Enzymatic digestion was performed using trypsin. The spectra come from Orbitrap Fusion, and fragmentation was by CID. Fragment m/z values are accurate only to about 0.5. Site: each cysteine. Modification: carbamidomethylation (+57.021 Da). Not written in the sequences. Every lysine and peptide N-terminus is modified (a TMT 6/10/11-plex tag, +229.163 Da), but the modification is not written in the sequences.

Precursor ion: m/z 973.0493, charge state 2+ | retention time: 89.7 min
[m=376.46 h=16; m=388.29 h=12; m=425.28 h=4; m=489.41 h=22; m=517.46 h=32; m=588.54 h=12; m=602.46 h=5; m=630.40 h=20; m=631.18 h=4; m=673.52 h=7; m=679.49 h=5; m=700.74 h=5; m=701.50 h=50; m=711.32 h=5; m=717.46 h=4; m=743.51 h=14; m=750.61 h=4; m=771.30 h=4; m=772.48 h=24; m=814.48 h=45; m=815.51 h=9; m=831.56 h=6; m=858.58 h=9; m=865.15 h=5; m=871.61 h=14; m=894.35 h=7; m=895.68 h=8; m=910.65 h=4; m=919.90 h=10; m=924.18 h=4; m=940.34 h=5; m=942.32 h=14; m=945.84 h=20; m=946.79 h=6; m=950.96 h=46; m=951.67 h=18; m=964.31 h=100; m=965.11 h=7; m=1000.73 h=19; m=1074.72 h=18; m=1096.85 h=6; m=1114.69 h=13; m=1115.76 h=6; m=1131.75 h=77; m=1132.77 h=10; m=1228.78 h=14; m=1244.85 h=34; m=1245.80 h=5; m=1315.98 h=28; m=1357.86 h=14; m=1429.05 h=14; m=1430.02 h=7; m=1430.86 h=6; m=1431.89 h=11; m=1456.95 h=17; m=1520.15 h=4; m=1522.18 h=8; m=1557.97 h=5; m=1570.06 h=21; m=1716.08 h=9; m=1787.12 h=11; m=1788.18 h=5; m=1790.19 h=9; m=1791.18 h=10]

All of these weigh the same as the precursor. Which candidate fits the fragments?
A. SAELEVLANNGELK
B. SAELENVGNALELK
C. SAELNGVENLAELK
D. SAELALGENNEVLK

Best fit: D

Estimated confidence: very high, 99%
Fragment ions: y1 376.46 | y3 588.54 | y4 717.46 | y5 831.56 | y6 945.84 | y7 1074.72 | y8 1131.75 | y9 1244.85 | y10 1315.98 | y11 1429.05 | y12 1557.97 | b2 388.29 | b3 517.46 | b4 630.40 | b5 701.50 | b6 814.48 | b7 871.61 | b8 1000.73 | b9 1114.69 | b10 1228.78 | b11 1357.86 | b12 1456.95 | b13 1570.06 | b9-H2O 1096.85 | a4 602.46 | a5 673.52 | a3 or y2 489.41 | precursor-H2O++ 964.31 | b6 iso1 815.51 | y6 iso1 946.79 | b9 iso1 1115.76 | y8 iso1 1132.77 | y9 iso1 1245.80 | y11 iso1 1430.02